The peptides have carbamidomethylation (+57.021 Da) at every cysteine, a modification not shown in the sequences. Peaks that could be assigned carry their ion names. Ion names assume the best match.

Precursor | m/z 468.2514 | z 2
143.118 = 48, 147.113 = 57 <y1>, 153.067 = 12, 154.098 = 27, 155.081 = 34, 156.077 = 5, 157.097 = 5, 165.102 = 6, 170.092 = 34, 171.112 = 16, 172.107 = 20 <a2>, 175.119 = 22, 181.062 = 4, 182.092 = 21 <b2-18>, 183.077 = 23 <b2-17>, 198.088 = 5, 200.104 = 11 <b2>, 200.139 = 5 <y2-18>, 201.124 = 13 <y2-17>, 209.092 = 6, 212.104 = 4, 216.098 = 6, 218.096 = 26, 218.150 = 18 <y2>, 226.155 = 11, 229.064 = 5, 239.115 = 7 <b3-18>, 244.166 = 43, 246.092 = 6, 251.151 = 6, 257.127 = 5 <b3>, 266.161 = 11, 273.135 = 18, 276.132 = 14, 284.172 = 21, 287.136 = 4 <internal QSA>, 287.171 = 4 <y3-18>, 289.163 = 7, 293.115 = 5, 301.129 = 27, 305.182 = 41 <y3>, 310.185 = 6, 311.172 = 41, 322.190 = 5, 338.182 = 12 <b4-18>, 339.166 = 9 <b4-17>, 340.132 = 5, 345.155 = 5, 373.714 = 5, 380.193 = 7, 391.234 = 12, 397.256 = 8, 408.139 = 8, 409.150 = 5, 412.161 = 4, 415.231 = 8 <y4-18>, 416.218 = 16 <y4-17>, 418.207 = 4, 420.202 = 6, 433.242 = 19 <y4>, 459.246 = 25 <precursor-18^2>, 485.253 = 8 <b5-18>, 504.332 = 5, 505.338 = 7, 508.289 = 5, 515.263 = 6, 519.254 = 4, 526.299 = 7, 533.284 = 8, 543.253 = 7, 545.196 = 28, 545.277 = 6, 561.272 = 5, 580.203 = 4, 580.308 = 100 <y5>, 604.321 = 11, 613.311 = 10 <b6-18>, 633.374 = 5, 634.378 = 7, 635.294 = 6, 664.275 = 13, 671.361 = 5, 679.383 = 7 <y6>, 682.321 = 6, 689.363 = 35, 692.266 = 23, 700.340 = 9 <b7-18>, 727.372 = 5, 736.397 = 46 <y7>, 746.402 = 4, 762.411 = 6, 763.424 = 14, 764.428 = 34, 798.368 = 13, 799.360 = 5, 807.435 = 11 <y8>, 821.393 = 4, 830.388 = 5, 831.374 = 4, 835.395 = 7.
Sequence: QAGVFQSAK (0.99)
Mods: none; Formula: C41H66N12O13; Error: +1.1 ppm; Bond coverage: 8 of 8; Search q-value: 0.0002; Protein match: Cytochrome c oxidase subunit 6C-2 (Cox6c2, P11951); Organism: Rattus norvegicus; Precursor neutral mass: 934.488 Da

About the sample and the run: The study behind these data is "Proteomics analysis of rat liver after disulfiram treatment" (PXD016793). Taxon: Rattus norvegicus. Recorded for this sample: strain: Sprague-Dawley; material: liver; treatment: none (standard diet alone); dose: 0 mg/kg body weight; medium: standard diet; time: 12 weeks. The protease used was trypsin. Fragmentation: HCD; instrument: Q Exactive.